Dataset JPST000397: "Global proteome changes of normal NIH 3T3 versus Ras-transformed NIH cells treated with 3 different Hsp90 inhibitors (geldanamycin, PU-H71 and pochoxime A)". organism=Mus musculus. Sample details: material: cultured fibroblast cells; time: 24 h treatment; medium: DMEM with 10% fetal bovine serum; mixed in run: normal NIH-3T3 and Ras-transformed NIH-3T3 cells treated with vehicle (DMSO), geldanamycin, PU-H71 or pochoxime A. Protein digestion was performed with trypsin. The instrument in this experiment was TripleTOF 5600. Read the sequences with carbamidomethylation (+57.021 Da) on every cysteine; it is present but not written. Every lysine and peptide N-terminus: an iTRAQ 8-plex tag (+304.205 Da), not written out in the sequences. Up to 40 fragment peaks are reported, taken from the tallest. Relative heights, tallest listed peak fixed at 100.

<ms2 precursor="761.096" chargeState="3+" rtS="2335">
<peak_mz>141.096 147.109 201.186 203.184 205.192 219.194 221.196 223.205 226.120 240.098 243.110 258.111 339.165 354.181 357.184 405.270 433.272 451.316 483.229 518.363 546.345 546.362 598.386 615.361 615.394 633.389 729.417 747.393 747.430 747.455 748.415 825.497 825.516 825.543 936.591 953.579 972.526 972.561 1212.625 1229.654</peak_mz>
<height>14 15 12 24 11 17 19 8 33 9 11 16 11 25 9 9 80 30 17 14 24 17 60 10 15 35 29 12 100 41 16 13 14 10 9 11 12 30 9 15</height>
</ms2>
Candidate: QLSNPQQEVQNIFK (confident)
Modifications: only the fixed ones | Molecular formula: C87[13C]14H165N27[15N]2O30 | Share of listed intensity explained: 58% | Backbone bonds with an ion: 10 of 13 | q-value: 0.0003 | Taxon: Mus musculus | Precursor neutral mass: 2280.266 Da | Residues the ladder does not order: P5-Q6, Q7-E8, N11-I12
Interpreted peaks:
- 226.120: internal PQ
- 240.098: internal QE-H2O
- 243.110: internal QN
- 258.111: internal QE
- 405.270: a(1)
- 433.272: b(1)
- 451.316: y(1)
- 518.363: a(2)
- 546.362: b(2)
- 598.386: y(2)
- 633.389: b(3)
- 729.417: b(4)-H2O
- 747.430: b(4)
- 825.516: y(4)
- 953.579: y(5)
- 972.526: b(6)
- 1212.625: b(8)-NH3
- 1229.654: b(8)